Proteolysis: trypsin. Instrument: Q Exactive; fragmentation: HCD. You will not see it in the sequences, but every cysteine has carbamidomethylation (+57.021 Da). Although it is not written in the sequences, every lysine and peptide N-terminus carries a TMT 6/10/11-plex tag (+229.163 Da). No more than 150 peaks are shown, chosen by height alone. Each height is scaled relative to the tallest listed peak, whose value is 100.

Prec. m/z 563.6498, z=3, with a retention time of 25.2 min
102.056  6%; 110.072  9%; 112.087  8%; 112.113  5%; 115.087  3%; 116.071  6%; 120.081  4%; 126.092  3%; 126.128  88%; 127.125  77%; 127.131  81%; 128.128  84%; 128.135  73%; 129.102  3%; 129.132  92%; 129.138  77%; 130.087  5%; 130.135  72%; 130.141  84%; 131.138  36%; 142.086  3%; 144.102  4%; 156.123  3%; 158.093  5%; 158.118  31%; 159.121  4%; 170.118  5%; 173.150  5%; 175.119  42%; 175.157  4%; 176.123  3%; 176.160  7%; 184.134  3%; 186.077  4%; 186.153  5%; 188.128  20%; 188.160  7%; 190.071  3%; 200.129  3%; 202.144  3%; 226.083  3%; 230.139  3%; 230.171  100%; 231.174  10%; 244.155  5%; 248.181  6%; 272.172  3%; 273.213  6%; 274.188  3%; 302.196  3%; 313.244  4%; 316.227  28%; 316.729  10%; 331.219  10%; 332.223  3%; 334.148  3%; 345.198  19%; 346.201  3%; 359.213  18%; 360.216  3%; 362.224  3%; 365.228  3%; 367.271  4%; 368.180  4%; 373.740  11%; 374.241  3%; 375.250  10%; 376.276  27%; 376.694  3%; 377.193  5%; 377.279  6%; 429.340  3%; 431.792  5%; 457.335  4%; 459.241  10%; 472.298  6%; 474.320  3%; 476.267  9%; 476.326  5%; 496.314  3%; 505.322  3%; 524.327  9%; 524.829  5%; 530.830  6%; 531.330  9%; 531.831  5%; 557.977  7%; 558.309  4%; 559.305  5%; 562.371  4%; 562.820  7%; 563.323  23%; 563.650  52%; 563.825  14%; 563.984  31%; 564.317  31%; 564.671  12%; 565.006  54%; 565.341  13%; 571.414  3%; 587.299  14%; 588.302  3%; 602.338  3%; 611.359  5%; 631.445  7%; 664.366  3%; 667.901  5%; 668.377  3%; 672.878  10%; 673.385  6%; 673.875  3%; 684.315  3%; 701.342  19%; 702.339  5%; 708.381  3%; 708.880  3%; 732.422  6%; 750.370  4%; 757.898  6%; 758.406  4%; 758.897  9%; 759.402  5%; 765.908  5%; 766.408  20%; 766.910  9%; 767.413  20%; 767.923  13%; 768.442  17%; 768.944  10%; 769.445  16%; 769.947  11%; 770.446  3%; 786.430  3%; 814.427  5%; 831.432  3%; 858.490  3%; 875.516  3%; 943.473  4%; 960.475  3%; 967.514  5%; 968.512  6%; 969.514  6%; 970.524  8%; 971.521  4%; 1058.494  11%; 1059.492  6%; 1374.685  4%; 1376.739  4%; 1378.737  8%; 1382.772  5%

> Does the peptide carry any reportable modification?
Negative.

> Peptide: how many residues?
10 residues in total.

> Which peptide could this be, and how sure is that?
DNQNLEDKVR
Confidence: 0.99

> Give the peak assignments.
imm E: 102.056
imm R-NH3: 112.087
reporter ion: 126.128
reporter ion: 127.125
reporter ion: 127.131
reporter ion: 128.128
reporter ion: 128.135
reporter ion: 129.132
reporter ion: 129.138
reporter ion: 130.135
reporter ion: 130.141
reporter ion: 131.138
y1-NH3: 158.093
y1: 175.119
y1 13C: 176.123
cleaved tag: 230.171
cleaved tag 13C: 231.174
y2: 274.188
y3++: 316.227
y3++ 13C: 316.729
b1: 345.198
b1 13C: 346.201
y4-NH3++: 365.228
y4++: 373.740
y4++ 13C: 374.241
b2: 459.241
precursor-NH3+++: 557.977
precursor-NH3+++ 13C: 558.309
a3: 559.305
precursor+++: 563.650
precursor+++ 13C: 563.984
precursor+++ 13C2: 564.317
b3: 587.299
b3 13C: 588.302
EDK internal: 602.338
y3: 631.445
y9-NH3++: 664.366
y9++: 672.878
y9++ 13C: 673.385
b4-NH3: 684.315
b4: 701.342
b4 13C: 702.339
b8++: 708.381
b8++ 13C: 708.880
a5: 786.430
b5: 814.427
y5-NH3: 858.490
y5: 875.516
b6: 943.473
b7: 1058.494
b7 13C: 1059.492

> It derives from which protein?
Homer protein homolog 2 (Homer2, Q9QWW1), residues 297 to 306.

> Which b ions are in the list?
b1, b2, b3, b4, b5, b6, b7 and b8.

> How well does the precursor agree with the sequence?
From the calculated m/z, 563.6492, an error of +1.0 ppm follows.